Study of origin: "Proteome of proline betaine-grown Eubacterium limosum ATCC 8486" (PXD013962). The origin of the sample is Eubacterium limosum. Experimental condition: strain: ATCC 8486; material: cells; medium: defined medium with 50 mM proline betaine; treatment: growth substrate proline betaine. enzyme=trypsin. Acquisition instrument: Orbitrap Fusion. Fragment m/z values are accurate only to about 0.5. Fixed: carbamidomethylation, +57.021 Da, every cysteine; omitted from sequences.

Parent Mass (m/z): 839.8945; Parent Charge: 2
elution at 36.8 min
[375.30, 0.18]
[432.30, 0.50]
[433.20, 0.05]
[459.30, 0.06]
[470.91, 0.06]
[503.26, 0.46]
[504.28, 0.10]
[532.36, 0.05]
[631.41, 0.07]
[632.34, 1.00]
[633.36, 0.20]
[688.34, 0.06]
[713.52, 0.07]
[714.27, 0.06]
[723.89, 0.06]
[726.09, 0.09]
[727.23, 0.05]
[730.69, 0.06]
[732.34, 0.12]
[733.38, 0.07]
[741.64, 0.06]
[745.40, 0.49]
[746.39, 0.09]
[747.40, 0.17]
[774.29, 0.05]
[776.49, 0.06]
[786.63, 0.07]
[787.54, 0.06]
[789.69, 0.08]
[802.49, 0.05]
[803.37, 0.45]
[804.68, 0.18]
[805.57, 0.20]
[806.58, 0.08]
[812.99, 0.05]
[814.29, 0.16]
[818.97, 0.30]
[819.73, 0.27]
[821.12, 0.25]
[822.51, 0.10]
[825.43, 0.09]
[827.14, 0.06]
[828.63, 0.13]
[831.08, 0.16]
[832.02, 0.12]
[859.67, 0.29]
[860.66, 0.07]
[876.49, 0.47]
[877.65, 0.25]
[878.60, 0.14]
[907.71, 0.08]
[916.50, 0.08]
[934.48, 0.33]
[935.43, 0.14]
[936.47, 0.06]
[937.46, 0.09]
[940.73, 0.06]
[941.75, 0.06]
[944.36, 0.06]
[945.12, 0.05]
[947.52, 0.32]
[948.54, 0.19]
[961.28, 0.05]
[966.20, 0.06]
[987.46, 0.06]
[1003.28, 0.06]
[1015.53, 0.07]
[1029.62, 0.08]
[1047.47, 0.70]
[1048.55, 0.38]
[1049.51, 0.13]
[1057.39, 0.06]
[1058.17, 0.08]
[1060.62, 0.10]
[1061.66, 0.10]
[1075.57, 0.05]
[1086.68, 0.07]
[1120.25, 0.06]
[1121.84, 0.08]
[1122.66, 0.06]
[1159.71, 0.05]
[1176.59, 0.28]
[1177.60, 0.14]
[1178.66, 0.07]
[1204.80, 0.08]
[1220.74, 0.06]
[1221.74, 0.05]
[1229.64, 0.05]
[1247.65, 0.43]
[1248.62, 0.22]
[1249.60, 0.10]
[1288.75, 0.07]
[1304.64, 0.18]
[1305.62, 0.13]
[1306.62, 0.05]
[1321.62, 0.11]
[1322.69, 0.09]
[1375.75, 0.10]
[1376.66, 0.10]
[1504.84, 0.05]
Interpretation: DLETCLAMIEAGAER, confident
Modifications: only the fixed ones; Mass error: +2.5 ppm; Bonds covered: 13 of 14; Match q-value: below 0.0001; Precursor neutral mass: 1677.774 Da; Order not shown by the fragments: D1-L2
Peak labels: 375.30 y_3; 432.30 y_4; 433.20 y_4 13C; 459.30 b_4; 503.26 y_5; 504.28 y_5 13C; 632.34 y_6; 633.36 y_6 13C; 714.27 b_6-H2O; 726.09 y_13 2+; 732.34 b_6; 733.38 b_6 13C; 745.40 y_7; 746.39 y_7 13C; 803.37 b_7; 831.08 p-H2O 2+; 876.49 y_8; 877.65 y_8 13C; 916.50 b_8-H2O; 934.48 b_8; 935.43 b_8 13C; 947.52 y_9; 948.54 y_9 13C; 1029.62 b_9-H2O; 1047.47 b_9; 1048.55 b_9 13C; 1060.62 y_10; 1176.59 b_10; 1177.60 b_10 13C; 1220.74 y_11; 1221.74 y_11 13C; 1229.64 b_11-H2O; 1247.65 b_11; 1248.62 b_11 13C; 1304.64 b_12; 1305.62 b_12 13C; 1321.62 y_12; 1322.69 y_12 13C; 1375.75 b_13; 1376.66 b_13 13C; 1504.84 b_14